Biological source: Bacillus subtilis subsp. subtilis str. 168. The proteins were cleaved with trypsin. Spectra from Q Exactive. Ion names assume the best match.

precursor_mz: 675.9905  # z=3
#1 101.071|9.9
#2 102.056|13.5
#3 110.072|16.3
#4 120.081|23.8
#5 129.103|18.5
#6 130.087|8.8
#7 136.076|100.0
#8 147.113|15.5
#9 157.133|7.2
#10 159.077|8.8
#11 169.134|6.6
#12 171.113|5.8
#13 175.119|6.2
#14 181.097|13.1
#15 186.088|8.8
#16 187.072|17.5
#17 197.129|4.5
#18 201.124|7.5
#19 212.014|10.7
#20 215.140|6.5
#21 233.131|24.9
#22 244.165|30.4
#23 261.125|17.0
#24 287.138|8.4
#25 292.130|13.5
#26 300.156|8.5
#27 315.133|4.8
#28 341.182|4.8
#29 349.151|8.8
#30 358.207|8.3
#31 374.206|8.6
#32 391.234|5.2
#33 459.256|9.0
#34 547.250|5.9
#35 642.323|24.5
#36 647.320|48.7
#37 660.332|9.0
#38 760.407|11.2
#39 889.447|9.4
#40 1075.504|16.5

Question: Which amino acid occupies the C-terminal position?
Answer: The residue is lysine (K).

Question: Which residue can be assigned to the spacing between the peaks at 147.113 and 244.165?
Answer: The distance between the peaks is 97.052, which fits the residue mass of proline (P), 97.053.

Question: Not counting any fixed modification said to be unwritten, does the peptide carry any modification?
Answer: No, nothing to report.

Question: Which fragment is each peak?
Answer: 147.113 = y1, 244.165 = y2, 358.207 = y3, 459.256 = y4, 647.320 = y6, 760.407 = y7, 889.447 = y8, 1075.504 = y10, 186.088 = b2, 287.138 = b3, 547.250 = b5, 660.332 = b6, 129.103 = y1-H2O, 130.087 = y1-NH3, 341.182 = y3-NH3, 642.323 = b6-H2O, 101.071 = a1, 159.077 = int GT, 171.113 = int LG, 187.072 = int GE, 233.131 = int PY-CO, 261.125 = int PY, 292.130 = int YQ, 300.156 = int ELG, 315.133 = int QGE, 349.151 = int YQG, 374.206 = int PYI, 102.056 = Imm-E, 136.076 = Imm-Y

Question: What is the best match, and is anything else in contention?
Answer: QGTPYIYQGEELGMTNPK - 0.99

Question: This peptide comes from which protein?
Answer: Trehalose-6-phosphate hydrolase (treA, P39795), residues 359 to 376.

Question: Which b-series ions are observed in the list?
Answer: b2, b3, b5 and b6.

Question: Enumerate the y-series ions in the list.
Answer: y1, y2, y3, y4, y6, y7, y8 and y10.

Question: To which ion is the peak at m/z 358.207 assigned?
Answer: Ion y3 is the peak at m/z 358.207: the last 3 residues (NPK), charge 1+.